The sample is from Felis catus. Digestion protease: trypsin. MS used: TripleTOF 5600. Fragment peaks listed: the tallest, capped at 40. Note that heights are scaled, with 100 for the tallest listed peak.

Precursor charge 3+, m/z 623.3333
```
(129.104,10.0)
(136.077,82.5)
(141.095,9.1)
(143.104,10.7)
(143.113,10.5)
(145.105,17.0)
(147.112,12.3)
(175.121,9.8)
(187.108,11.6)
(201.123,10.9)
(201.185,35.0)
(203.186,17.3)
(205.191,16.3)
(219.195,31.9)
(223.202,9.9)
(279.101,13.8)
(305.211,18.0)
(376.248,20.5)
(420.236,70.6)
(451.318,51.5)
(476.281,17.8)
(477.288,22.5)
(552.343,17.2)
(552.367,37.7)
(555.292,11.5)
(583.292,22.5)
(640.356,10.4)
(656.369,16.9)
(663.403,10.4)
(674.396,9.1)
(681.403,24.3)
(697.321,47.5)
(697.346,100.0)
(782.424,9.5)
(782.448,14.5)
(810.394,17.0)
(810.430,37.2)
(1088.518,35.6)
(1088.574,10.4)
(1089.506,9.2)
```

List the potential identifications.
(+304.21)-DYNLYDVETK(+304.21) 99%

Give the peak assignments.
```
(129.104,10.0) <unassigned>
(136.077,82.5) <imm Y>
(141.095,9.1) <unassigned>
(143.104,10.7) <unassigned>
(143.113,10.5) <unassigned>
(145.105,17.0) <unassigned>
(147.112,12.3) <unassigned>
(175.121,9.8) <unassigned>
(187.108,11.6) <unassigned>
(201.123,10.9) <unassigned>
(201.185,35.0) <unassigned>
(203.186,17.3) <unassigned>
(205.191,16.3) <unassigned>
(219.195,31.9) <unassigned>
(223.202,9.9) <unassigned>
(279.101,13.8) <unassigned>
(305.211,18.0) <intact tag>
(376.248,20.5) <unassigned>
(420.236,70.6) <b1>
(451.318,51.5) <y1>
(476.281,17.8) <unassigned>
(477.288,22.5) <unassigned>
(552.343,17.2) <unassigned>
(552.367,37.7) <y2>
(555.292,11.5) <unassigned>
(583.292,22.5) <b2>
(640.356,10.4) <unassigned>
(656.369,16.9) <unassigned>
(663.403,10.4) <y3-18>
(674.396,9.1) <unassigned>
(681.403,24.3) <y3>
(697.321,47.5) <unassigned>
(697.346,100.0) <b3>
(782.424,9.5) <unassigned>
(782.448,14.5) <unassigned>
(810.394,17.0) <unassigned>
(810.430,37.2) <b4>
(1088.518,35.6) <b6>
(1088.574,10.4) <unassigned>
(1089.506,9.2) <unassigned>
```

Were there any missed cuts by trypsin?
There are none.

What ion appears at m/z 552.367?
m/z 552.367: y2, the last 2 residues (TK), charge 1+.

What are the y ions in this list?
y1, y2 and y3.

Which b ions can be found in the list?
b1, b2, b3, b4 and b6.